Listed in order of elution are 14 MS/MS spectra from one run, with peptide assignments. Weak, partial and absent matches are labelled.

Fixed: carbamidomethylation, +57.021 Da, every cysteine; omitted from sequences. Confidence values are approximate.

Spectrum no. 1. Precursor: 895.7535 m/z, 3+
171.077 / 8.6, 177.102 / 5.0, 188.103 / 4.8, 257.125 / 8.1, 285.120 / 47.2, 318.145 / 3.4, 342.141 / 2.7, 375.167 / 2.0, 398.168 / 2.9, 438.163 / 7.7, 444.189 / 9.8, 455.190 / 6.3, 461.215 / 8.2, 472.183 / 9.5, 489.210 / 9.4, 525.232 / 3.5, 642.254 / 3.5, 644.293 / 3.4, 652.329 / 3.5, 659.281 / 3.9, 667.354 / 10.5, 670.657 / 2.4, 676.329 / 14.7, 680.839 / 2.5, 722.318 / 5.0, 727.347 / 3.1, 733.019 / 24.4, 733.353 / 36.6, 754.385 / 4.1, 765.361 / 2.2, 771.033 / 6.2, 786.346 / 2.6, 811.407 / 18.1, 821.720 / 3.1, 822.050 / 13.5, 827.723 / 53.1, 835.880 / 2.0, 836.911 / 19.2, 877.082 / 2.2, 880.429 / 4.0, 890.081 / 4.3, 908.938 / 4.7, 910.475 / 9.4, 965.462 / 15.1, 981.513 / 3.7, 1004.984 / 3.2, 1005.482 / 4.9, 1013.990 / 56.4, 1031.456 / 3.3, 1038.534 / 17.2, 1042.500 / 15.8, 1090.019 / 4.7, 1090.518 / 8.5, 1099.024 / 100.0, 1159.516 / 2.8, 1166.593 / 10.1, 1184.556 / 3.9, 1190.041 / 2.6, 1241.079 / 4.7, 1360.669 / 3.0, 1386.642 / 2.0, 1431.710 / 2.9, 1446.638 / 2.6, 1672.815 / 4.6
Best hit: unknown

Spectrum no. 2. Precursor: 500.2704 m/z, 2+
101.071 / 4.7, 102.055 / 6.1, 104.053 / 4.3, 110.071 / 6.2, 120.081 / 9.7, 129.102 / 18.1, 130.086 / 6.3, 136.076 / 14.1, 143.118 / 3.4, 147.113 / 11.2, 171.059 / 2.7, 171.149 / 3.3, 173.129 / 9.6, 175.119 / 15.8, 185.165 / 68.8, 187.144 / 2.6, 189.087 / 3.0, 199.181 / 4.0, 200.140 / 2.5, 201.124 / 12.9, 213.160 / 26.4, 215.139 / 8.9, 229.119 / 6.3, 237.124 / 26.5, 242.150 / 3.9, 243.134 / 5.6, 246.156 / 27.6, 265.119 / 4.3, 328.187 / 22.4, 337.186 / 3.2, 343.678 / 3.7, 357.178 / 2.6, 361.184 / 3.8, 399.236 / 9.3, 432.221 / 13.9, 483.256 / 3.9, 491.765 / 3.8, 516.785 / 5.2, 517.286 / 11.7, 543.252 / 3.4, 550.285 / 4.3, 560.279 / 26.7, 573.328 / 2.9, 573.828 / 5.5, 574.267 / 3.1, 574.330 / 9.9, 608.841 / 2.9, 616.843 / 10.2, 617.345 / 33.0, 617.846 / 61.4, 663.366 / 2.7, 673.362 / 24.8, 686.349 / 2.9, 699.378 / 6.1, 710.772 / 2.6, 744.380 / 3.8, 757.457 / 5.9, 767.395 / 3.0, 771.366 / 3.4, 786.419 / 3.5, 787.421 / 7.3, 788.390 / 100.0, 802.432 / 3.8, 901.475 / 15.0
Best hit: no peptide assigned
Several fragments fit a peptide of similar m/z: VLDLQADAR (2+, m/z 500.78): y1 175.119, b2 213.160, y2 246.156, b3 328.187, y3 361.184, y4 432.221, y5 560.279, y6 673.362, y7 788.390, y8 901.475

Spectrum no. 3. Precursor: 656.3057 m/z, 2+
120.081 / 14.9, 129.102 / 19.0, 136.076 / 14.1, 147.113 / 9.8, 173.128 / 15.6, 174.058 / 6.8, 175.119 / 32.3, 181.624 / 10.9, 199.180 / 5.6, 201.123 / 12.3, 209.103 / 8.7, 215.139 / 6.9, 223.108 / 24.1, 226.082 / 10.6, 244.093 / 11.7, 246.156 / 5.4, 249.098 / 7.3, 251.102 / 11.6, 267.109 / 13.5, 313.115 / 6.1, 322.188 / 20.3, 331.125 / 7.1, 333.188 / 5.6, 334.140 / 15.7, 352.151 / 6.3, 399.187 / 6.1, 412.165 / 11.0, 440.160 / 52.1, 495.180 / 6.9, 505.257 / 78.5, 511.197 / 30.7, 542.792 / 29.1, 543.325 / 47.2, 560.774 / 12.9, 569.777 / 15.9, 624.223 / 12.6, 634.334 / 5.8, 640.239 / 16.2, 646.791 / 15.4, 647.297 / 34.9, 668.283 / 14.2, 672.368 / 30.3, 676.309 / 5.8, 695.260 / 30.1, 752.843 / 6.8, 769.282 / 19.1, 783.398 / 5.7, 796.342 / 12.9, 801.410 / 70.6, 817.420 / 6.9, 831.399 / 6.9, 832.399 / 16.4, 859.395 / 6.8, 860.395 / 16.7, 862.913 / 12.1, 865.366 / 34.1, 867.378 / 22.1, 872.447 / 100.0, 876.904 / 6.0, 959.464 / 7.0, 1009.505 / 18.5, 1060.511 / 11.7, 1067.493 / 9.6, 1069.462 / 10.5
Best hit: [Acetyl]-MEHMVGMIHGK
Confidence: 35%
Peaks accounted for:
120.081 / 14.9 <?>, 129.102 / 19.0 <y1-18>, 136.076 / 14.1 <?>, 147.113 / 9.8 <y1>, 173.128 / 15.6 <?>, 174.058 / 6.8 <b1>, 175.119 / 32.3 <?>, 181.624 / 10.9 <?>, 199.180 / 5.6 <?>, 201.123 / 12.3 <?>, 209.103 / 8.7 <?>, 215.139 / 6.9 <?>, 223.108 / 24.1 <?>, 226.082 / 10.6 <?>, 244.093 / 11.7 <?>, 246.156 / 5.4 <?>, 249.098 / 7.3 <?>, 251.102 / 11.6 <?>, 267.109 / 13.5 <?>, 313.115 / 6.1 <?>, 322.188 / 20.3 <?>, 331.125 / 7.1 <?>, 333.188 / 5.6 <?>, 334.140 / 15.7 <?>, 352.151 / 6.3 <?>, 399.187 / 6.1 <?>, 412.165 / 11.0 <a3>, 440.160 / 52.1 <b3>, 495.180 / 6.9 <?>, 505.257 / 78.5 <y9(2+)>, 511.197 / 30.7 <?>, 542.792 / 29.1 <?>, 543.325 / 47.2 <?>, 560.774 / 12.9 <y10-18(2+)>, 569.777 / 15.9 <y10(2+)>, 624.223 / 12.6 <?>, 634.334 / 5.8 <?>, 640.239 / 16.2 <?>, 646.791 / 15.4 <?>, 647.297 / 34.9 <parent-18(2+)>, 668.283 / 14.2 <?>, 672.368 / 30.3 <?>, 676.309 / 5.8 <?>, 695.260 / 30.1 <?>, 752.843 / 6.8 <?>, 769.282 / 19.1 <?>, 783.398 / 5.7 <?>, 796.342 / 12.9 <?>, 801.410 / 70.6 <?>, 817.420 / 6.9 <?>, 831.399 / 6.9 <?>, 832.399 / 16.4 <?>, 859.395 / 6.8 <?>, 860.395 / 16.7 <?>, 862.913 / 12.1 <?>, 865.366 / 34.1 <?>, 867.378 / 22.1 <?>, 872.447 / 100.0 <y8>, 876.904 / 6.0 <?>, 959.464 / 7.0 <?>, 1009.505 / 18.5 <y9>, 1060.511 / 11.7 <?>, 1067.493 / 9.6 <?>, 1069.462 / 10.5 <?>

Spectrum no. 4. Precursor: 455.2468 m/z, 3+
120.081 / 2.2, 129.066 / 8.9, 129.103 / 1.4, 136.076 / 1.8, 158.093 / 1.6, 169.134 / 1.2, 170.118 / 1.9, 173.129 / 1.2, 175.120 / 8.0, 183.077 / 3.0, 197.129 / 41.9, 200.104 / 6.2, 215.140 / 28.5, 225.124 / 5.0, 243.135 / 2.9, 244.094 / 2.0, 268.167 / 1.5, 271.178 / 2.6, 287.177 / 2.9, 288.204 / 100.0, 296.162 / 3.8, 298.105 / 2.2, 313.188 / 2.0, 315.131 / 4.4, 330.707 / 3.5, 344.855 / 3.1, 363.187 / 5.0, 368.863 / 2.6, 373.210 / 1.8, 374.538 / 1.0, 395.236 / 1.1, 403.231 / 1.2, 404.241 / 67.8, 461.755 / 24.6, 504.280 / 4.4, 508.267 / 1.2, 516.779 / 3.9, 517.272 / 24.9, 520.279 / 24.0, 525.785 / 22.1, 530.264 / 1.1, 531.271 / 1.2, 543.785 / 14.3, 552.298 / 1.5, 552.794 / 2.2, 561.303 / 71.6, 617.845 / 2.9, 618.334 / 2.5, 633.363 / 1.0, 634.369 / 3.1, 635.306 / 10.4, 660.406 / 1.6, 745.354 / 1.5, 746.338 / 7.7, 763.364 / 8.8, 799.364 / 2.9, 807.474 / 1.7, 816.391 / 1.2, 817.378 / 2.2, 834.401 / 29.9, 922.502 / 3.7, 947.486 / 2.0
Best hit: not identified

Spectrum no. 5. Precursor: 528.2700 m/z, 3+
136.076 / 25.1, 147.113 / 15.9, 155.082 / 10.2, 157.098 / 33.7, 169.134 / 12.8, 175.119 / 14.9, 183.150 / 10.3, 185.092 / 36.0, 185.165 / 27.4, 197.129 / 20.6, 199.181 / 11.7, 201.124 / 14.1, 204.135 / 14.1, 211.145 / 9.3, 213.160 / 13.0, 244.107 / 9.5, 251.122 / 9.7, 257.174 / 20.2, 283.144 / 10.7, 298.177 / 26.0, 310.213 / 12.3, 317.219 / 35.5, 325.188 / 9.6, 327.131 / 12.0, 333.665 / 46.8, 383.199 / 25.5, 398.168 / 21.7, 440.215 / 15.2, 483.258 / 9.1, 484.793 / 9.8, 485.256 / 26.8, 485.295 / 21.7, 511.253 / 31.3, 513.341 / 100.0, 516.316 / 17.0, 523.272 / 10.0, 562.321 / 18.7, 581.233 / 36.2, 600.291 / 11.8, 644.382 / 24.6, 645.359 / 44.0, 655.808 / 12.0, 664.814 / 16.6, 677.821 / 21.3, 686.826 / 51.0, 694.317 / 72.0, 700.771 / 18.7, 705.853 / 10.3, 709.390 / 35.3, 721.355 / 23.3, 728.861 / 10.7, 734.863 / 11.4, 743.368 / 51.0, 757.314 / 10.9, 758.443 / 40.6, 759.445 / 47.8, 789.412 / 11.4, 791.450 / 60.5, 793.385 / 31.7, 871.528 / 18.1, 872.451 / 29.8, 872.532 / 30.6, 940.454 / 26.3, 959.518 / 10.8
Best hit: no peptide assigned
Several fragments fit a peptide of similar m/z: AEEHNIVFMPVIGK (3+, m/z 528.62): y1 147.113, y2 204.135, y3 317.219, y5 513.341, b5 581.233, y6 644.382, b6 694.317, y7 791.450, b7 793.385, b8 940.454

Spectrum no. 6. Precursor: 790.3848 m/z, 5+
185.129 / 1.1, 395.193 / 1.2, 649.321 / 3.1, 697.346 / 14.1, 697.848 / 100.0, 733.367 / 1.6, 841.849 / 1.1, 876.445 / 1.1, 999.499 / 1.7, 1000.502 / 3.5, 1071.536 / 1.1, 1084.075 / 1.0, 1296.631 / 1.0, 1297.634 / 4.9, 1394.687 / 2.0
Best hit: none found

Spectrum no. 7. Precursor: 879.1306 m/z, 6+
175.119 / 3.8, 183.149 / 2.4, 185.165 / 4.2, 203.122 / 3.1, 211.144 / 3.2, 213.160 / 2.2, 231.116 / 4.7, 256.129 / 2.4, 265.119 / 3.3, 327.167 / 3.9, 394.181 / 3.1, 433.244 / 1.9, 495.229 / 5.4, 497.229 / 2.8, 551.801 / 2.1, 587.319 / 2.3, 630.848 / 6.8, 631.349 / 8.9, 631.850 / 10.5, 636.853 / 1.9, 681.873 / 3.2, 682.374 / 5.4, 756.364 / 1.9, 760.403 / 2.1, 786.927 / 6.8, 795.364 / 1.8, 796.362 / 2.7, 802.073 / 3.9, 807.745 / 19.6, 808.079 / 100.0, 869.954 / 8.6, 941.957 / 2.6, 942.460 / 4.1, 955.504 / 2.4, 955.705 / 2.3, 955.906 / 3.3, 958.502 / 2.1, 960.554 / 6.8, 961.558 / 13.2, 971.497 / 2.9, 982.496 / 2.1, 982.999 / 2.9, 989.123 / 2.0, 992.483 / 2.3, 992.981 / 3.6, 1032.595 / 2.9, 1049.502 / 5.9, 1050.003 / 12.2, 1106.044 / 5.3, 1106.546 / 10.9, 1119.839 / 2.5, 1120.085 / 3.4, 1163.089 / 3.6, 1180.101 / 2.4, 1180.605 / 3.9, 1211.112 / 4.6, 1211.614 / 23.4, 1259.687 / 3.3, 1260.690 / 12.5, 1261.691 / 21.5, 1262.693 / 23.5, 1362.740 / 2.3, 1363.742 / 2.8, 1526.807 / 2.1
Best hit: unassigned

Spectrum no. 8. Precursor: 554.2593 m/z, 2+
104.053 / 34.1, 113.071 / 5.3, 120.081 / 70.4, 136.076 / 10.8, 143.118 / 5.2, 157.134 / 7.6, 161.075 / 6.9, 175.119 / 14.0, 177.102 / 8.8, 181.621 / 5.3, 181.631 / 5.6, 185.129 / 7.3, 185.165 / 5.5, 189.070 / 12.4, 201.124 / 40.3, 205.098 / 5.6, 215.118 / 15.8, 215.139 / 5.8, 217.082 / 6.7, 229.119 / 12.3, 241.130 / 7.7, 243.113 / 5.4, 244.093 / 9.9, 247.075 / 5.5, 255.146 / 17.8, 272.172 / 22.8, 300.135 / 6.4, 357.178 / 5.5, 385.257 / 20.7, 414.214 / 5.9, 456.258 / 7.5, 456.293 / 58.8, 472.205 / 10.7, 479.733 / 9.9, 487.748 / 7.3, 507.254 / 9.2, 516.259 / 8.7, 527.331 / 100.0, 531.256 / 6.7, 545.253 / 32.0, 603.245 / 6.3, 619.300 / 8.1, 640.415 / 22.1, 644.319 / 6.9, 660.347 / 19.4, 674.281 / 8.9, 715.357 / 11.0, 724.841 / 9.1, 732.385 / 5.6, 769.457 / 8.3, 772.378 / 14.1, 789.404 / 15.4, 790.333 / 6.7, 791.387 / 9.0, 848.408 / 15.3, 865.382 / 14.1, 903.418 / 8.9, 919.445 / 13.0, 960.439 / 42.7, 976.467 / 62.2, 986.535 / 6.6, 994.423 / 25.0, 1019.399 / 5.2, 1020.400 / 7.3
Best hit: MGAIRDECR
Confidence: 50%
Peaks accounted for:
104.053 / 34.1 <immonium M>, 113.071 / 5.3 <?>, 120.081 / 70.4 <?>, 136.076 / 10.8 <?>, 143.118 / 5.2 <?>, 157.134 / 7.6 <?>, 161.075 / 6.9 <a2>, 175.119 / 14.0 <y1>, 177.102 / 8.8 <?>, 181.621 / 5.3 <?>, 181.631 / 5.6 <?>, 185.129 / 7.3 <?>, 185.165 / 5.5 <?>, 189.070 / 12.4 <b2>, 201.124 / 40.3 <?>, 205.098 / 5.6 <?>, 215.118 / 15.8 <?>, 215.139 / 5.8 <?>, 217.082 / 6.7 <?>, 229.119 / 12.3 <?>, 241.130 / 7.7 <?>, 243.113 / 5.4 <?>, 244.093 / 9.9 <?>, 247.075 / 5.5 <?>, 255.146 / 17.8 <?>, 272.172 / 22.8 <?>, 300.135 / 6.4 <?>, 357.178 / 5.5 <?>, 385.257 / 20.7 <?>, 414.214 / 5.9 <?>, 456.258 / 7.5 <int AIRD>, 456.293 / 58.8 <?>, 472.205 / 10.7 <?>, 479.733 / 9.9 <y8-18(2+)>, 487.748 / 7.3 <?>, 507.254 / 9.2 <?>, 516.259 / 8.7 <?>, 527.331 / 100.0 <?>, 531.256 / 6.7 <?>, 545.253 / 32.0 <parent-18(2+)>, 603.245 / 6.3 <?>, 619.300 / 8.1 <?>, 640.415 / 22.1 <?>, 644.319 / 6.9 <b6>, 660.347 / 19.4 <?>, 674.281 / 8.9 <?>, 715.357 / 11.0 <?>, 724.841 / 9.1 <?>, 732.385 / 5.6 <?>, 769.457 / 8.3 <?>, 772.378 / 14.1 <?>, 789.404 / 15.4 <?>, 790.333 / 6.7 <?>, 791.387 / 9.0 <?>, 848.408 / 15.3 <y6>, 865.382 / 14.1 <?>, 903.418 / 8.9 <?>, 919.445 / 13.0 <y7>, 960.439 / 42.7 <?>, 976.467 / 62.2 <y8>, 986.535 / 6.6 <?>, 994.423 / 25.0 <?>, 1019.399 / 5.2 <?>, 1020.400 / 7.3 <?>
Looks chimeric with: DLQDMASEEIAALPR (3+, m/z 553.61): b2 229.119, y2 272.172, b3 357.178, y3 385.257, y4 456.293, b4 472.205, y5 527.331, b5 603.245, y6 640.415, b6 674.281, y7 769.457, b9 1019.399

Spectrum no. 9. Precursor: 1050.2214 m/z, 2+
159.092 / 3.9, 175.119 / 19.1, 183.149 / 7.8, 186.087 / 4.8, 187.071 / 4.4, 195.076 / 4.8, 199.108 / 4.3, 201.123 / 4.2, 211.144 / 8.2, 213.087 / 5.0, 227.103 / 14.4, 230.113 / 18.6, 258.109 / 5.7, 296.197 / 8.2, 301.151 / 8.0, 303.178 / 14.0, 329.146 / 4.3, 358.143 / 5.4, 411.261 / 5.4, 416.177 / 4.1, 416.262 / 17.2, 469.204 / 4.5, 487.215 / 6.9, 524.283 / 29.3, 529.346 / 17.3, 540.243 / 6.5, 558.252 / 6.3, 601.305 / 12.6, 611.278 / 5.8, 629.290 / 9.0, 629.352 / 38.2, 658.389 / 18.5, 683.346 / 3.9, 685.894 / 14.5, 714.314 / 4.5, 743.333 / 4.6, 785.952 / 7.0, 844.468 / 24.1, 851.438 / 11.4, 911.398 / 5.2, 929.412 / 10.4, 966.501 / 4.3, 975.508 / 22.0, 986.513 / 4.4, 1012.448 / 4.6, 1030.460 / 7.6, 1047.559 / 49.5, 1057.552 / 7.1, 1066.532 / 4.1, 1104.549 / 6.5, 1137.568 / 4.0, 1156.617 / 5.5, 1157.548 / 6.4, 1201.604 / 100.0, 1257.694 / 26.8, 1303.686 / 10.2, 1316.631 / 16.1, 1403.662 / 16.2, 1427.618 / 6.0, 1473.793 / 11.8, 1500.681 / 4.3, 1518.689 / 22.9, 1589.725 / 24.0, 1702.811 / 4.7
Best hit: unassigned
Several fragments fit a peptide of similar m/z: TQAGEAAGGWTGQETLADSDPEMWELLQR (3+, m/z 1049.82): y1 175.119, b2 230.113, b3 301.151, y2 303.178, y3 416.262, b5 487.215, y4 529.346, b6 558.252, b7 629.290, y5 658.389, b9 743.333, y6 844.468, b10 929.412, y7 975.508, b11 1030.460, y8 1104.549, y9 1201.604, y10 1316.631, y11 1403.662, y12 1518.689, y13 1589.725, y14 1702.811

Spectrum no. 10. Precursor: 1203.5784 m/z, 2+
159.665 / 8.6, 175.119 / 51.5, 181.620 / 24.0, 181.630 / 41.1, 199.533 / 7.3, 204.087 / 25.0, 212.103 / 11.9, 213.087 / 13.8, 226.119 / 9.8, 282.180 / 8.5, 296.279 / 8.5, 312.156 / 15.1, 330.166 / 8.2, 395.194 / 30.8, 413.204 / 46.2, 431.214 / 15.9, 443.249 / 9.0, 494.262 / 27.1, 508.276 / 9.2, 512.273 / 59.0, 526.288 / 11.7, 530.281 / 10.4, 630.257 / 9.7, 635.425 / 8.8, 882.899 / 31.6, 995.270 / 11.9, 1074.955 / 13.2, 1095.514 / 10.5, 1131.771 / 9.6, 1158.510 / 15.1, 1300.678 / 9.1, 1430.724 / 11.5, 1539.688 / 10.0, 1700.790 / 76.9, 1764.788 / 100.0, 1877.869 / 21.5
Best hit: no reliable match

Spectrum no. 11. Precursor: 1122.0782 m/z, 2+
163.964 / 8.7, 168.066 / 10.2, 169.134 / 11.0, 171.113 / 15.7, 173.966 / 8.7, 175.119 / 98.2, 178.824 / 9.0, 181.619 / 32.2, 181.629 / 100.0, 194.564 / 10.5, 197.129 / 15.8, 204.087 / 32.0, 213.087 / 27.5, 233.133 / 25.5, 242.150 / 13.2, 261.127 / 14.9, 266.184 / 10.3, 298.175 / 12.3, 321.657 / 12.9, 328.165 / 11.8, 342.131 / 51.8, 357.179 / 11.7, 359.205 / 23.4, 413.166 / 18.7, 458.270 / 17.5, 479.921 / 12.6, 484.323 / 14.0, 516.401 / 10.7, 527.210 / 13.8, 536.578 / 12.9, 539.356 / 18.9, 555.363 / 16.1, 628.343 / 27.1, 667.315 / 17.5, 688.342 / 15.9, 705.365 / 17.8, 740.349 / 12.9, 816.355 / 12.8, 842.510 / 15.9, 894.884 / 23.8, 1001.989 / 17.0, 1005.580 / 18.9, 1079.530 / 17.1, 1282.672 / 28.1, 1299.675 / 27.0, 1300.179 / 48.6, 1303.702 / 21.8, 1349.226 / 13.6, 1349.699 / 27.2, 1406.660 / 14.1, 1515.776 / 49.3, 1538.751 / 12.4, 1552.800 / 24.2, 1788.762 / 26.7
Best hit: unidentified

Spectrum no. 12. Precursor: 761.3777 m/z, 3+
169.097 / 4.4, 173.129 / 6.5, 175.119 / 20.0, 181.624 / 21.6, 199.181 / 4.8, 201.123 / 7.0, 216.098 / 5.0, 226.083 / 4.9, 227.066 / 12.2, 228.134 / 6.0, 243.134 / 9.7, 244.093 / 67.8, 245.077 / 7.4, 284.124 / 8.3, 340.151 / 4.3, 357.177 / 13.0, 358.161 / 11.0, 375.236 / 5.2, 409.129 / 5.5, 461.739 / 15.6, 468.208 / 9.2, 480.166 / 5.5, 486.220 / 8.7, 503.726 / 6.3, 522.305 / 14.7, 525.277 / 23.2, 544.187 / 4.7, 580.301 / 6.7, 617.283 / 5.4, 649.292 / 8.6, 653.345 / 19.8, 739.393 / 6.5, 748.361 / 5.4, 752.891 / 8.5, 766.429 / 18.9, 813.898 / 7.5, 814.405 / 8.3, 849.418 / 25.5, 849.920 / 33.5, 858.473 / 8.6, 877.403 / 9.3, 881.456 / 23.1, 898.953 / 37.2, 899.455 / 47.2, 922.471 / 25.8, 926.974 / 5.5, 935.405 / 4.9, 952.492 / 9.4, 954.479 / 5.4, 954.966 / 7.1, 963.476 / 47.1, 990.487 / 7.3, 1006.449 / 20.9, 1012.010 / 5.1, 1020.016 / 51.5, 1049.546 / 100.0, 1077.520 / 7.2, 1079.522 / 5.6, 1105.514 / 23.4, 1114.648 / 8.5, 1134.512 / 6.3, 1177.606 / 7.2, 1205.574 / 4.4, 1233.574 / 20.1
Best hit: unassigned

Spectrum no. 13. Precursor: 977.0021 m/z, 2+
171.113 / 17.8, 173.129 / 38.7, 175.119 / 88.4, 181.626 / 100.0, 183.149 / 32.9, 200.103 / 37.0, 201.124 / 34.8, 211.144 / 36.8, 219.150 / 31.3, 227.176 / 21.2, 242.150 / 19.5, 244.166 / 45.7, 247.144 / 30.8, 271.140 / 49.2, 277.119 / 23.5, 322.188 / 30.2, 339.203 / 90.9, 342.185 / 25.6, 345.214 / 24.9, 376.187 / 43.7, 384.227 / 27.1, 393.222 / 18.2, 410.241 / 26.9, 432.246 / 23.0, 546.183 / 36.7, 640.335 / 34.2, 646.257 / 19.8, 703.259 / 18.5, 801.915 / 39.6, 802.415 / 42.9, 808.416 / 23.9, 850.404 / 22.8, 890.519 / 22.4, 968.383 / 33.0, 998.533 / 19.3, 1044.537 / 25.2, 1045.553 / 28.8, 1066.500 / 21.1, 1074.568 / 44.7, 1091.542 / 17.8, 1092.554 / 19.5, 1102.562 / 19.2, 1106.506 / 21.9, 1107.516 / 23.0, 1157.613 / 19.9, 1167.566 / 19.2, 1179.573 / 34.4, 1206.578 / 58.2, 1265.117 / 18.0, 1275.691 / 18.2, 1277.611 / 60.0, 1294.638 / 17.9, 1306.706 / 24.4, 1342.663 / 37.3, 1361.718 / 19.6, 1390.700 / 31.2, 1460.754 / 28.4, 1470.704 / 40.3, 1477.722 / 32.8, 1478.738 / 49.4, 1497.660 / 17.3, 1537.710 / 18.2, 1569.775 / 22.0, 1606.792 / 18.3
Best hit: unassigned

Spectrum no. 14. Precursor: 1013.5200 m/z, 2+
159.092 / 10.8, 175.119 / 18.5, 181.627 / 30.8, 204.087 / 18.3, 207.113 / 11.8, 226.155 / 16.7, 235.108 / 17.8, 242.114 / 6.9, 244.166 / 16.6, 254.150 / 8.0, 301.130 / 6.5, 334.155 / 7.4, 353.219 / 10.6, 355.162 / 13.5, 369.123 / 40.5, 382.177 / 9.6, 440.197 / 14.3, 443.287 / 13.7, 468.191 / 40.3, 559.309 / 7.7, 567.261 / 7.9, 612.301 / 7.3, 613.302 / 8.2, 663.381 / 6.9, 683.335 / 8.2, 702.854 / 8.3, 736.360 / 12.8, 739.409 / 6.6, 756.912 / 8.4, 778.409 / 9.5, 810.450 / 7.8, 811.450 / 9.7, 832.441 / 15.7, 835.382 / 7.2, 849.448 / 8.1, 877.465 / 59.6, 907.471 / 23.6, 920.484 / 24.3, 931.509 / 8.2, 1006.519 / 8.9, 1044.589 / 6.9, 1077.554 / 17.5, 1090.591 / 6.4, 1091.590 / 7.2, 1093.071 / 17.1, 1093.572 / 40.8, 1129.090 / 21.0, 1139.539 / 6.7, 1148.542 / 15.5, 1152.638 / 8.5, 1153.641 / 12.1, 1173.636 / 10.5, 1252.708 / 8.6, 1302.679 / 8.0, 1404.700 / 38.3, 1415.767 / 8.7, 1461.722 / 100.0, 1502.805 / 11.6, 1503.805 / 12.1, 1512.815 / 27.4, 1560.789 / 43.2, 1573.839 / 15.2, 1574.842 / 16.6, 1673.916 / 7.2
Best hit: no reliable match
Several fragments fit a peptide of similar m/z: DASPGSPLEELVSSVSDLPK (2+, m/z 1014.02): y2 244.166, y5 559.309, y8 832.441, y9 931.509, y10 1044.589, y11 1173.636, y12 1302.679, y13 1415.767, y14 1512.815

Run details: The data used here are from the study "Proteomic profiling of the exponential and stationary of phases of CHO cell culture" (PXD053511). Origin (species): Cricetulus griseus. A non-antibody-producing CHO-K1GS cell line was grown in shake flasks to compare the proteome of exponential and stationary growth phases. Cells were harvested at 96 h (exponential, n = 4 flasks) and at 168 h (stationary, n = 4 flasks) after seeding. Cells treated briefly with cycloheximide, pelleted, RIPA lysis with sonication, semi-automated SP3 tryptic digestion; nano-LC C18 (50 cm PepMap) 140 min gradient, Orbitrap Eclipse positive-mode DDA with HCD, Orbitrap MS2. Experimental condition: strain: CHO-K1GS (non-antibody producing); material: cell pellet; medium: CD FortiCHO with 4 mM L-glutamine; treatment: cycloheximide before harvest; dose: 100 µg/ml for 5 min; time: 96 h (exponential phase). Protease used: trypsin. Measured on Orbitrap Eclipse (HCD).